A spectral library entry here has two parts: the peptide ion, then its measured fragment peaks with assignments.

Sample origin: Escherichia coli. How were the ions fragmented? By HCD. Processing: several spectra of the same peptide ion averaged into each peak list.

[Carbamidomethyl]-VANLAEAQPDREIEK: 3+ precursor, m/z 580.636
120.082 5
129.104 100 a(1)
130.088 8 y(1)-NH3
136.077 4
143.119 15
145.099 8
147.114 14 y(1)
155.119 5
173.094 18 internal-AE-CO
175.121 7
183.114 8
186.089 8 internal-AN
188.141 4
200.141 45 a(2)
201.089 6 internal-AE
215.053 6
215.141 6
228.136 21 b(2)
258.146 7 y(2)-H2O
270.183 4
276.157 4 y(2)
286.179 6
297.158 6 internal-AQP
299.175 10 internal-ANL
342.180 6 b(3)
369.216 9
387.227 6
403.209 15
468.286 5
518.234 4
575.258 25
674.321 34
773.398 14
861.475 5
874.444 15
886.471 24 y(7)
987.528 4
1085.563 9 y(9)
1214.608 7 y(10)
1285.641 5 y(11)
Assignment confidence: 99%

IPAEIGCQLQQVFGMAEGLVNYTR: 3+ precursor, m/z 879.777
201.123 18
211.144 18 b(2)
215.139 17
226.118 28
244.130 20
276.167 19 y(2)
288.202 39
298.141 24 internal-PAE
339.202 34
411.224 35 b(4)
463.243 28
524.312 26 b(5)
527.270 32
553.275 41 y(4)
591.302 37
640.836 31
649.366 18
652.342 68 y(5)
701.359 17
723.365 23
812.397 94 b(8)
822.447 100 y(7)
849.442 21
909.463 24
925.472 41
951.490 74 y(8)
962.526 25
971.583 22
1022.529 71 y(9)
1053.540 35 b(10)
1070.661 17
1090.600 19
1153.575 19 y(10)
1181.598 28 b(11)
1210.596 69 y(11)
1219.640 31
1290.661 42
1299.771 20
1357.657 79 y(12)
1403.774 31
Assignment confidence: 98%

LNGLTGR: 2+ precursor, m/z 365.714
110.072 6
117.103 37
120.081 20
129.102 12
130.087 6
147.113 10
158.093 13 y(1)-NH3
169.134 7
175.119 45 y(1)
183.113 30
194.082 9
200.140 9 a(2)
201.124 15
211.108 30 b(2)-NH3
219.150 39
228.135 29 b(2)
229.119 11
232.141 8 y(2)
247.145 7
257.161 15 a(3)
274.187 54
285.156 5 b(3)
306.677 29
316.162 6 y(3)-NH3
333.188 33 y(3)
353.219 13
368.193 5
385.220 7
403.230 27
446.273 6 y(4)
487.336 22
502.299 100
503.257 6
503.296 69 y(5)
582.300 9
600.310 21 y(6)-NH3
612.347 8
613.331 41
617.337 42 y(6)
630.357 36
Assignment confidence: 99%

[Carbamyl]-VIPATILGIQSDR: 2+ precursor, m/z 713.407
115.087 29 a(1)
120.081 13
129.102 6
136.076 11
141.102 23 internal-PA-CO
143.082 44 b(1)
169.097 35 internal-PA
175.119 28 y(1)
183.149 7 internal-IP-CO
187.144 8 internal-TI-CO
199.180 9
201.123 7
211.144 8 internal-IP
215.139 11 internal-TI
226.118 7
229.119 8
243.134 8
244.092 7
252.135 37 internal-PAT-H2O
256.166 16 b(2)
270.145 43 internal-PAT
337.223 10
355.234 13
365.219 27
377.178 9 y(3)
383.230 26 internal-IPAT
468.318 8
478.303 8
496.314 13 internal-PATIL
505.237 16 y(4)
576.822 21 y(11)-H2O(2+)
585.828 24 y(11)(2+)
618.321 14 y(5)
620.376 6 b(6)-H2O
675.342 99 y(6)
788.426 80 y(7)
901.511 28 y(8)
1002.558 42 y(9)
1073.595 21 y(10)
1170.649 100 y(11)
Assignment confidence: 99%